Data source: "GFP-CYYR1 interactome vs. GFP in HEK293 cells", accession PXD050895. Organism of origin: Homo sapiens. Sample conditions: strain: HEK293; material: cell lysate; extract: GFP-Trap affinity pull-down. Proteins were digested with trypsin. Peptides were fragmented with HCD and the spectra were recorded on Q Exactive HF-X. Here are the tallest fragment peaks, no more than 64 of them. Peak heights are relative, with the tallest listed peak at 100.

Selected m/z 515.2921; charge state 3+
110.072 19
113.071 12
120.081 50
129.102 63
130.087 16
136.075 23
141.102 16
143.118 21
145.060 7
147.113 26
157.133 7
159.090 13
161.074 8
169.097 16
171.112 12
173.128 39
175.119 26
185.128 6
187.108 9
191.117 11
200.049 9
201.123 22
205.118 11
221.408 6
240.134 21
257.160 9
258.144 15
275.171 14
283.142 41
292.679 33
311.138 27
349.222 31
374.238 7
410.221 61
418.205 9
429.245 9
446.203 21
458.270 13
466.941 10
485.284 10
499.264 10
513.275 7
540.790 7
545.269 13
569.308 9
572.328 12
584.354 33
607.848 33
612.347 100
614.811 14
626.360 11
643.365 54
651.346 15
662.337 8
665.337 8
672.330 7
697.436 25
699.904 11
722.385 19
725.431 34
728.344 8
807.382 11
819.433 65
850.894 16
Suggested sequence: VGREGIIPANYVQK
Confidence: 99%
Chemical formula: C69H114N20O20 | Matched intensity: 47% | Backbone bonds with an ion: 8 of 13 | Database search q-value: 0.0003 | Protein match: Tyrosine-protein kinase CSK (CSK, P41240) | Position in protein: 54-67 | Neutral mass: 1542.854 Da | Stretches of unproven order: V1-G5, N10-Y11
Fragment ions: b6 (612.347); y7 (819.433); a2 (129.102); y7++ (410.221); internal PAN (283.142); b7 (725.431); a6 (584.354); y1 (147.113); a7 (697.436); imm(Y) (136.075); internal PANY (446.203); y6 (722.385); y1-NH3 (130.087); y2-NH3 (258.144); y5 (651.346); y2 (275.171); internal PANYV (545.269); b5 (499.264); y2-H2O (257.160); y3 (374.238)